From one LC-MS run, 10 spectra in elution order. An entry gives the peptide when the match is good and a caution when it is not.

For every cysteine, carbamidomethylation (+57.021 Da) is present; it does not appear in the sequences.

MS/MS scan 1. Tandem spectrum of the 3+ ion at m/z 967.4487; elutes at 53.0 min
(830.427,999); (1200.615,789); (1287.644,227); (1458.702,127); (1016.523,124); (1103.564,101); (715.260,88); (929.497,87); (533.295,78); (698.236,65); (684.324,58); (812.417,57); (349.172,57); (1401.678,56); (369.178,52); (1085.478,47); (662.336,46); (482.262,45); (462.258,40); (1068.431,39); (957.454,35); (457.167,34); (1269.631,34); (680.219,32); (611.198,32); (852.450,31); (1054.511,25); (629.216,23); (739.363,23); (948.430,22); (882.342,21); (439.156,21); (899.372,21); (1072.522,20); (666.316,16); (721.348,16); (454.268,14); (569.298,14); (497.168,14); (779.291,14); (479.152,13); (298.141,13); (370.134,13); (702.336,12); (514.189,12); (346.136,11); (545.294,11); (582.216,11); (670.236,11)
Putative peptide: TGGDTSRSHLASIMCYSKDIDGVPSDK with an M+3 precursor (0.15); else ATNHLDQVPSMQDGSESFFFRHGHR (0.05)
More than one peptide fits the precursor and some of the fragments.
Annotated peaks for the first candidate: 349.17 y3; 369.18 int. DGVP; 545.29 y5; 662.34 y12 2+; 812.42 y8-H2O; 830.43 y8

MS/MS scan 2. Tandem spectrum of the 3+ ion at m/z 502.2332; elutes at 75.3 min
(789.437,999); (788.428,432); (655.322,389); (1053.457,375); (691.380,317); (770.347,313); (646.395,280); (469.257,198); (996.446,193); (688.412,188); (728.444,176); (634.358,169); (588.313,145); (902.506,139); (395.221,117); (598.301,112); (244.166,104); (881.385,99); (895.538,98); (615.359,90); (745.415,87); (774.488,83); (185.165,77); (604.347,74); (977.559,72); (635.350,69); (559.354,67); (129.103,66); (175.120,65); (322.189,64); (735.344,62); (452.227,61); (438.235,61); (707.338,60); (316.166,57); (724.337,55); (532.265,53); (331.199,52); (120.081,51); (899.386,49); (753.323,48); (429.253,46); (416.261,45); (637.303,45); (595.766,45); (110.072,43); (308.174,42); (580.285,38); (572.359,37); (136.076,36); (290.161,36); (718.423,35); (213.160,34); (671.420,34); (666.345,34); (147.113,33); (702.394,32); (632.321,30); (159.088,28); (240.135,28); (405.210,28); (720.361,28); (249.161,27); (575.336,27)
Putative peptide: GSGLHGPEN[+0.9840]GEFFR (0.99)
Theoretical neutral mass: 1503.6743 Da | Species: Toxoplasma gondii | Residues the ladder does not order: S2-L4
Annotated peaks: 110.07 immonium H; 120.08 immonium F; 175.12 y1; 308.17 int. GLH; 322.19 y2; 452.23 b5; 469.26 y3; 580.29 y4-H2O; 595.77 y10 2+; 598.30 y4; 655.32 y5; 724.34 y13 2+; 735.34 b8; 753.32 y6-NH3; 770.35 y6; 881.39 y7-H2O; 899.39 y7; 996.45 y8

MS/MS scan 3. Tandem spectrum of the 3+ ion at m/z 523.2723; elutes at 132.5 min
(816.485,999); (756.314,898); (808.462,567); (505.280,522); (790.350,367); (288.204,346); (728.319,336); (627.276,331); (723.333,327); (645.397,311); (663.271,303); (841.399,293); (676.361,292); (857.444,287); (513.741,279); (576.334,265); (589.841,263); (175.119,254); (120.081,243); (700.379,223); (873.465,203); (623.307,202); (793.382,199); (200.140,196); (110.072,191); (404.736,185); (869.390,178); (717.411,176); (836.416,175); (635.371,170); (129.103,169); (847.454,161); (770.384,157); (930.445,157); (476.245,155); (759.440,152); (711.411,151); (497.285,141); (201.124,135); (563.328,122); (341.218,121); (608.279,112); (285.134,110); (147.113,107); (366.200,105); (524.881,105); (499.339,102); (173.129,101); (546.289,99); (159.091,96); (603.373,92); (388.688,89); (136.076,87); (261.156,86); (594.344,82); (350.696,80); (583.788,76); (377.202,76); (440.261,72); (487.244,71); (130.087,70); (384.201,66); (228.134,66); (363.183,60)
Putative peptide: HFVLPHLSSWSEK with an M+1 precursor (0.90)
Theoretical neutral mass: 1565.7991 Da | Residues the ladder does not order: H1-F2, S8-W10, S11-E12
Annotated peaks: 110.07 immonium H; 120.08 immonium F; 129.10 y1-H2O; 130.09 y1-NH3; 147.11 y1; 159.09 immonium W; 285.13 b2; 363.18 y3; 366.20 b6 2+; 384.20 b3; 487.24 y8 2+; 497.29 b4; 576.33 b5-H2O; 583.79 y10-NH3 2+; 594.34 b5; 723.33 y6; 836.42 y7

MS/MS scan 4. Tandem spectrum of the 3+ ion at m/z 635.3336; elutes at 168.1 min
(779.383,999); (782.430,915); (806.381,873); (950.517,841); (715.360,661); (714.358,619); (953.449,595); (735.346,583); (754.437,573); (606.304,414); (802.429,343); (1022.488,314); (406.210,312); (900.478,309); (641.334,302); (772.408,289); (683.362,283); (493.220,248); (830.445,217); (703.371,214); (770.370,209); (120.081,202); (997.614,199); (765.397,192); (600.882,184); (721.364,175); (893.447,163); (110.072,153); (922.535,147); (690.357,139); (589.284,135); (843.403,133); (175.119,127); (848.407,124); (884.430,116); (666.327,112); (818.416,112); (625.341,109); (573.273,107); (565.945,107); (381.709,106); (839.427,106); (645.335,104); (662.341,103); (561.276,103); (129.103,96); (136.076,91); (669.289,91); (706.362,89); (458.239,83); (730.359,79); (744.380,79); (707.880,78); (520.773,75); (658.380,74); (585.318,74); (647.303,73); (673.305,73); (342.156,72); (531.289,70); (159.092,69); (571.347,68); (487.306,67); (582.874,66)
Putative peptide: NPARPFVPAFAELSACR with an M+1 precursor (0.90)
Theoretical neutral mass: 1901.9570 Da | Residues the ladder does not order: N1-F6, P8-A9, S14-C16
Annotated peaks: 120.08 immonium F; 175.12 y1; 493.22 y4; 561.28 y10 2+; 606.30 y5; 683.36 b6; 735.35 y6; 754.44 a7; 765.40 b7-NH3; 782.43 b7; 806.38 y7; 950.52 b9; 953.45 y8

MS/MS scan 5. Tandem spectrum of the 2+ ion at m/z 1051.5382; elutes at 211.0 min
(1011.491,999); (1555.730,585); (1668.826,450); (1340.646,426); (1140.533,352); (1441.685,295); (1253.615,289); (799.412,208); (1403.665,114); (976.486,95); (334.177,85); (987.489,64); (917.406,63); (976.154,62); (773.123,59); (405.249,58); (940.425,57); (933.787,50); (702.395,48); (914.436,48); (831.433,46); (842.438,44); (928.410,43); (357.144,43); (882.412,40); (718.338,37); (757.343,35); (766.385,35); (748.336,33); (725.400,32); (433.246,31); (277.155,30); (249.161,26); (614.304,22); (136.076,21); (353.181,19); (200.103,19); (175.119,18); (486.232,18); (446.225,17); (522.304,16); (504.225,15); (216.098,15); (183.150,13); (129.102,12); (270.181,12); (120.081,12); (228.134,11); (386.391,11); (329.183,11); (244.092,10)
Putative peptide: LYGVINTSLEPDNSYFLR with an M+1 precursor (0.98)
Theoretical neutral mass: 2100.0528 Da | Species: Toxoplasma gondii | Residues the ladder does not order: L1-Y2, N13-L17
Annotated peaks: 120.08 immonium F; 136.08 immonium Y; 175.12 y1; 216.10 int. NT; 228.13 int. IN; 249.16 a2; 270.18 int. GVI; 277.16 b2; 329.18 int. INT; 334.18 b3; 405.25 a4; 433.25 b4; 799.41 y6; 831.43 b8-NH3; 914.44 y7; 1011.49 y8; 1140.53 y9; 1253.62 y10; 1340.65 y11; 1441.69 y12; 1555.73 y13; 1668.83 y14

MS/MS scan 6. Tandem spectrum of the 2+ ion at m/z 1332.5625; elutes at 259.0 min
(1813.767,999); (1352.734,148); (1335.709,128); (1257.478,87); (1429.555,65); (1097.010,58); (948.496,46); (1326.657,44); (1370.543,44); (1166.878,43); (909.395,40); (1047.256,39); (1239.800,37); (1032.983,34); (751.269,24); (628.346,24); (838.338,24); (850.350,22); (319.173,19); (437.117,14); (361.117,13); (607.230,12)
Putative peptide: VM[+15.9949]CEASGVPTNMICGMACMLDSGR with an M+1 precursor (0.90)
Theoretical neutral mass: 2662.0810 Da | Species: Toxoplasma gondii | Residues the ladder does not order: V1-A5, S6-G7, P9-M12, C14-M16, A17-D21, S22-R24
Annotated peaks: 319.17 y3; 361.12 int. CEA; 437.12 int. M[+15.9949]CE; 607.23 b5; 751.27 b7; 850.35 b8; 909.40 y8; 1257.48 y11; 1370.54 y12; 1813.77 y16

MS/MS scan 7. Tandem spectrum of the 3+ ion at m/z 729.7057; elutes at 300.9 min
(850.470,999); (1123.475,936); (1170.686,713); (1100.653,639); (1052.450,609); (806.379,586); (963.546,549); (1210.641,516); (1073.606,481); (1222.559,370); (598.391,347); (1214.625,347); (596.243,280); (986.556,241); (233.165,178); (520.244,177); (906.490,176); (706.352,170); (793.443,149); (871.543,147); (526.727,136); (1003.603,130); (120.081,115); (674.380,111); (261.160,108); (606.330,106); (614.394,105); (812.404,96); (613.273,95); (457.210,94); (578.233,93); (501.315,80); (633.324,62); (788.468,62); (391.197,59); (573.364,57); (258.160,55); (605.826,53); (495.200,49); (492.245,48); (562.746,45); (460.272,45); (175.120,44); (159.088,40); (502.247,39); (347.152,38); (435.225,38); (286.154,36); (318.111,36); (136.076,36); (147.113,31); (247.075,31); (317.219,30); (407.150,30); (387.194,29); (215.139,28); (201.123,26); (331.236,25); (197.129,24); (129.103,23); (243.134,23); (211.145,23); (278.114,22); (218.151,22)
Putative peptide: DAHGNTPLMDAVLGGYLEIAK with an M+2 precursor (0.99)
Theoretical neutral mass: 2184.0885 Da | Residues the ladder does not order: D1-N5, M9-D10, G15-Y16
Annotated peaks: 129.10 y1-H2O; 136.08 immonium Y; 147.11 y1; 201.12 y2-NH3; 211.15 int. PL; 215.14 int. LE-CO; 218.15 y2; 243.13 int. LE; 247.08 int. MD; 278.11 int. GGY; 318.11 int. MDA; 331.24 y3; 347.15 b7 2+; 391.20 int. LGGY; 457.21 int. PLMD; 460.27 y4; 495.20 b5; 526.73 b10 2+; 573.36 y5; 578.23 b6-H2O; 596.24 b6; 793.44 y7; 806.38 b8; 850.47 y8; 963.55 y9; 1052.45 b10; 1123.48 b11; 1222.56 b12

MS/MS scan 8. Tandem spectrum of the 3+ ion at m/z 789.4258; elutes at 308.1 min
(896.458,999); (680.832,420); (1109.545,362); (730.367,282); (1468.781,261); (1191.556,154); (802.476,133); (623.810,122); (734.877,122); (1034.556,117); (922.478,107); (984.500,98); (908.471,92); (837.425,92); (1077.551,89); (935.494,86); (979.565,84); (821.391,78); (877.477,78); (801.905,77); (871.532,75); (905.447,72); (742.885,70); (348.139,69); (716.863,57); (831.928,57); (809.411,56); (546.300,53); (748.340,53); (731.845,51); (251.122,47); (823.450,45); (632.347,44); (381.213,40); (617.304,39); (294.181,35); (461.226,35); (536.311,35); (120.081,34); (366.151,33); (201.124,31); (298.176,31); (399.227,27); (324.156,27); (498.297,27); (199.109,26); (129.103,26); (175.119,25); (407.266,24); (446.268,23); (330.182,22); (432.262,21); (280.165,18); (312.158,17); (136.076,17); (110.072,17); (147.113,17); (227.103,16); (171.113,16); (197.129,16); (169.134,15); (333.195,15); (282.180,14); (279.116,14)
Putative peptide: TPVTVVGDIHGQFHDLLEIFK with an M+1 precursor (0.90)
Theoretical neutral mass: 2364.2478 Da | Species: Toxoplasma gondii | Residues the ladder does not order: T1-P2, V6-L17
Annotated peaks: 110.07 immonium H; 120.08 immonium F; 129.10 y1-H2O; 147.11 y1; 171.11 a2; 199.11 b2; 280.17 b3-H2O; 294.18 y2; 298.18 b3; 381.21 b4-H2O; 399.23 b4; 407.27 y3; 498.30 b5; 536.31 y4; 1034.56 y18 2+

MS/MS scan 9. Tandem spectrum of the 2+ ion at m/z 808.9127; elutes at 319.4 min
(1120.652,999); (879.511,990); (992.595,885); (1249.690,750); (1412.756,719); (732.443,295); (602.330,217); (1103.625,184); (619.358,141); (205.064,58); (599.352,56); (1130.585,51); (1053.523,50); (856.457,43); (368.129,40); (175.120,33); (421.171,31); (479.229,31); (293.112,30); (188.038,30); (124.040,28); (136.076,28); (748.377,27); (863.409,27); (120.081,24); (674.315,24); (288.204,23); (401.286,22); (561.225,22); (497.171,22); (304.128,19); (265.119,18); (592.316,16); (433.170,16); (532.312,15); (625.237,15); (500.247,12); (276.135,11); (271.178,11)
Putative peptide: GM[+15.9949]YEQLFLW[+31.9898]IIR (0.90)
Theoretical neutral mass: 1615.8069 Da | Species: Toxoplasma gondii | Residues the ladder does not order: G1-M2
Annotated peaks: 120.08 immonium F; 136.08 immonium Y; 175.12 y1; 205.06 b2; 265.12 int. YE-CO; 271.18 y2-NH3; 288.20 y2; 293.11 int. YE; 304.13 b3-CH4SO; 368.13 b3; 401.29 y3; 421.17 int. YEQ; 433.17 b4-CH4SO; 479.23 int. FLW[+31.9898]; 497.17 b4; 592.32 int. LFLW[+31.9898]; 602.33 y4-NH3; 619.36 y4; 625.24 b5; 674.32 b6-CH4SO; 732.44 y5; 879.51 y6; 992.60 y7; 1103.63 y8-NH3; 1120.65 y8; 1249.69 y9; 1412.76 y10

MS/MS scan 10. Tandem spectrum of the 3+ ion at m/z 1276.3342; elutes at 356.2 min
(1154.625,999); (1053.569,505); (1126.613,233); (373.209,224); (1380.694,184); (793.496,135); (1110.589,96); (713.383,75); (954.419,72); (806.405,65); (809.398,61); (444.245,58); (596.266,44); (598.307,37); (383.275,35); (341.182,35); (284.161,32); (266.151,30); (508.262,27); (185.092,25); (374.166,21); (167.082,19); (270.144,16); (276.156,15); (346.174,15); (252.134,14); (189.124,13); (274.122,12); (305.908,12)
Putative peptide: RLLPLEAMETPEFLQLQNEISSSLSTGQPTAAPSVA with an M+1 precursor (0.80)
Annotated peaks: 167.08 int. PS-H2O; 185.09 int. PS; 189.12 y2; 252.13 int. PTA-H2O; 266.15 int. PSV-H2O; 270.14 int. PTA; 276.16 y3; 284.16 int. PSV; 341.18 int. PTAA; 373.21 y4; 374.17 int. STGQ; 383.28 b3; 444.25 y5; 713.38 y8; 793.50 b7; 1053.57 b9; 1154.63 b10

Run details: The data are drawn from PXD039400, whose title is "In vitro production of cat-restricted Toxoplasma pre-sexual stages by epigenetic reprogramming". Species listed for the study: Homo sapiens and Toxoplasma gondii RH. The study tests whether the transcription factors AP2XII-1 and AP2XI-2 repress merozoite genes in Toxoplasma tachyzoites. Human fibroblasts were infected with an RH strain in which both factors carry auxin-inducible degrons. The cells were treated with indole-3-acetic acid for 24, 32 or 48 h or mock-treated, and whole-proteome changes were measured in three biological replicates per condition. Conditions of this sample: strain: RH AP2XII-1 mAID / AP2XI-2 mAID; material: infected human foreskin fibroblast cells; genotype: AP2XII-1 and AP2XI-2 conditional double knockdown (auxin-inducible degron); treatment: indole-3-acetic acid (AP2 depletion); time: 48 h; medium: DMEM with 10% fetal bovine serum. The digesting enzyme was trypsin. Mass spectrometer used: Q Exactive HF.